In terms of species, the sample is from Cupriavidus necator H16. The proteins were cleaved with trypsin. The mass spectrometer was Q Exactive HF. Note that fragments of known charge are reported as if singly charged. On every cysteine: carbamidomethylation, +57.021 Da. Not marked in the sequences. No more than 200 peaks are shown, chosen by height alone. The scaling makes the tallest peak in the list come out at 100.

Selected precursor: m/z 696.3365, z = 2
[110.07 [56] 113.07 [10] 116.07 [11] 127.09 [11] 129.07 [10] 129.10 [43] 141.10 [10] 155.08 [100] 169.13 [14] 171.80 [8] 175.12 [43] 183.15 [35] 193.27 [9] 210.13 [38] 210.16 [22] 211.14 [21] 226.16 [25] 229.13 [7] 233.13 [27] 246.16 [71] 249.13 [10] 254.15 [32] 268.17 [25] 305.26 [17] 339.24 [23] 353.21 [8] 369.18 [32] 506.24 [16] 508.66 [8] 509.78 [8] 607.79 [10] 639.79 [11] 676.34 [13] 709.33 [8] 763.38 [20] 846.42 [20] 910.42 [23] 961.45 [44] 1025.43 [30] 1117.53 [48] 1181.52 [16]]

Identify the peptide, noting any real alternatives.
LPGVDM[Oxidation]SAVMEAR, 99%

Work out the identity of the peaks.
175.12 y1; 183.15 a2; 211.14 b2; 229.13 y2-NH3; 246.16 y2; 254.15 internal PGV; 268.17 b3; 369.18 internal PGVD; 506.24 y4; 607.79 y12-CH4SO²⁺; 639.79 y12²⁺; 676.34 y6; 763.38 y7; 846.42 y8-CH4SO; 910.42 y8; 1025.43 y9; 1117.53 y11-CH4SO; 1181.52 y11